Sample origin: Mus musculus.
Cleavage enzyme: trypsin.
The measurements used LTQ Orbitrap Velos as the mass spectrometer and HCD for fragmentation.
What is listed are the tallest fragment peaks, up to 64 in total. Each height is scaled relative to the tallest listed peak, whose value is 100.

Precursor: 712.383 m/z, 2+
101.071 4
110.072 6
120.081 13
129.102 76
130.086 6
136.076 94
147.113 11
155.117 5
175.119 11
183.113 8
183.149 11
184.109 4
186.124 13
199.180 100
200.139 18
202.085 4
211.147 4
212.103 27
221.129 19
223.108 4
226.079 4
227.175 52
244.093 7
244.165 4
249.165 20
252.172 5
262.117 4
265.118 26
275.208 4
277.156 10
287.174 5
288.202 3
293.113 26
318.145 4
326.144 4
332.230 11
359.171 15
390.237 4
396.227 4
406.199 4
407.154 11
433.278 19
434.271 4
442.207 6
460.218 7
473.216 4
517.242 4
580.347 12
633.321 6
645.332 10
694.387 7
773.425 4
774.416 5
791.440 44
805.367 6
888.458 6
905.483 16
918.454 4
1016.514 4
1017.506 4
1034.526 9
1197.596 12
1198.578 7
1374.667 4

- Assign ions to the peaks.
  * 147.113 = y1 +K
* 275.208 = y2 +K
* 332.230 = y3 +G
* 433.278 = y4 +T
* 580.347 = y5 +F
* 694.387 = y6 +N
* 791.440 = y7 +P
* 396.227 = y7^2
* 905.483 = y8 +N
* 1034.526 = y9 +E
* 1197.596 = y10 +Y
* 227.175 = b2 +IL
* 390.237 = b3 +Y
* 633.321 = b5 +EN
* 129.102 = y1-H2O
* 130.086 = y1-NH3
* 773.425 = y7-H2O
* 774.416 = y7-NH3
* 888.458 = y8-NH3
* 1016.514 = y9-H2O
* 1017.506 = y9-NH3
* 199.180 = a2
* 184.109 = int NP-CO
* 186.124 = int GK
* 212.103 = int NP
* 244.093 = int EN
* 262.117 = int NF
* 265.118 = int YE-CO
* 277.156 = int LY
* 287.174 = int TGK
* 293.113 = int YE
* 326.144 = int NPN
* 359.171 = int PNF
* 406.199 = int LYE
* 407.154 = int YEN
* 460.218 = int PNFT
* 473.216 = int NPNF
* 517.242 = int PNFTG
* 645.332 = int PNFTGK
* 120.081 = imm. F
* 136.076 = imm. Y

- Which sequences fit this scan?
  {"ILYENPNFTGKK": "99%"}

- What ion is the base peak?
  m/z: 199.180 | Ion: a2 | Description: the first 2 residues (IL), charge 1+, minus CO

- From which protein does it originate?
  Beta-crystallin B2 (Crybb2, P62696), residues 110 to 121.